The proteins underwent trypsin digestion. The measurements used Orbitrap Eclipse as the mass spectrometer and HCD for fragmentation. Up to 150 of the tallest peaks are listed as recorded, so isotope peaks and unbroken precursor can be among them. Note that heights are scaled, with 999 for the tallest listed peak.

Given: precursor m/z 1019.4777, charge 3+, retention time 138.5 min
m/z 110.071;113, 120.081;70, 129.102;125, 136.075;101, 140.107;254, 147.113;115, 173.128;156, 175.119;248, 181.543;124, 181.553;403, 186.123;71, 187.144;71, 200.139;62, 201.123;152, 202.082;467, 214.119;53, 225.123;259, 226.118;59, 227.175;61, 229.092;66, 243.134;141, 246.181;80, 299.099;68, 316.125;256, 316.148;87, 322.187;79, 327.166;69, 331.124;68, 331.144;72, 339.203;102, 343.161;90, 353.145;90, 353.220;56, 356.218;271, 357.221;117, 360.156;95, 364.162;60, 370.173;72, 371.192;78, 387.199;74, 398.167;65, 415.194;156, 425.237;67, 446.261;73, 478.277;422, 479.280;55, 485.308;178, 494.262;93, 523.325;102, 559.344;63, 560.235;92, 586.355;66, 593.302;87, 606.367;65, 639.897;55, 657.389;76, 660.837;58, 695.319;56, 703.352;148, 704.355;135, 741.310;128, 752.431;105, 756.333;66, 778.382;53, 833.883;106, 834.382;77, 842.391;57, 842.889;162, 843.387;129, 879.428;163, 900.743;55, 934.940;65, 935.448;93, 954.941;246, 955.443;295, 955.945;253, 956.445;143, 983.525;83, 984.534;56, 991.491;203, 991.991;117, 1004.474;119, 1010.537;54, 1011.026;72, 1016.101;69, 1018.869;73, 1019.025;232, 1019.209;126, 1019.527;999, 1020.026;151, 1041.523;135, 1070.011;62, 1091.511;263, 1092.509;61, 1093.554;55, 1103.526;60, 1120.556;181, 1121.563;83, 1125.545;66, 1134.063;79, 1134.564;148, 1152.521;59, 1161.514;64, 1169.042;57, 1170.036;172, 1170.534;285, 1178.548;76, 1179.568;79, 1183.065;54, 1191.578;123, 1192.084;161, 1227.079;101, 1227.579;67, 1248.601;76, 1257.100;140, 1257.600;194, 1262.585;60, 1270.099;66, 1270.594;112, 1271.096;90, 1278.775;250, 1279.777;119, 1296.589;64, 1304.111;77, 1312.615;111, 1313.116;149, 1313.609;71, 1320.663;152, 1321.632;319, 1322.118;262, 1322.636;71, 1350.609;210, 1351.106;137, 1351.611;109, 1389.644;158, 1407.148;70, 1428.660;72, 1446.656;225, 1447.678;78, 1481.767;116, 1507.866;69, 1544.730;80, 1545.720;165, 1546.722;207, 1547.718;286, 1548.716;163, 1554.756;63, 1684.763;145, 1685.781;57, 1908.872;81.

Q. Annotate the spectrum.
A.
| m/z | ion |
|---|---|
| 175.119 | y1 |
| 478.277 | y4 |
| 593.302 | y5 |
| 778.382 | y7 |
| 879.428 | y8 |
| 1091.511 | y10 |
| 1178.548 | y11 |
| 1389.644 | y13 |
| 695.319 | y13++ |
| 1446.656 | y14 |
| 1547.718 | y15 |
| 1684.763 | y16 |
| 842.889 | y16++ |
| 934.940 | y17++ |
| 991.491 | y18++ |
| 1134.063 | y20++ |
| 1191.578 | y21++ |
| 1257.100 | y22++ |
| 1321.632 | y23++ |
| 202.082 | b2 |
| 316.125 | b3 |
| 415.194 | b4 |
| 1161.514 | y11-NH3 |
| 1428.660 | y14-H2O |
| 833.883 | y16-H2O++ |
| 1125.545 | y20-NH3++ |
| 1183.065 | y21-NH3++ |
| 1248.601 | y22-NH3++ |
| 1312.615 | y23-H2O++ |
| 299.099 | b3-NH3 |
| 398.167 | b4-NH3 |
| 1170.534 | b10-H2O |
| 387.199 | a4 |
| 343.161 | int NVE |
| 370.173 | int TGPN |
| 110.071 | imm. H |
| 120.081 | imm. F |
| 479.280 | y4 isotope |
| 834.382 | y16-H2O++ isotope |
| 843.387 | y16++ isotope |
| 935.448 | y17++ isotope |
| 991.991 | y18++ isotope |
| 1092.509 | y10 isotope |
| 1134.564 | y20++ isotope |
| 1192.084 | y21++ isotope |
| 1257.600 | y22++ isotope |
| 1313.116 | y23-H2O++ isotope |
| 1313.609 | y23-H2O++ 2nd isotope |
| 1548.716 | y15 isotope |
| 1685.781 | y16 isotope |

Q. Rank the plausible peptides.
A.
1) SNNVEMDWVLK(prop)HTGPNSPDTANDGFVR, probability 0.90

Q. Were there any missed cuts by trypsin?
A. Missed sites: 0.

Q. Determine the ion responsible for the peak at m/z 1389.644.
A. It is y13 at m/z 1389.644: the last 13 residues (PNSPDTANDGFVR), charge 1+.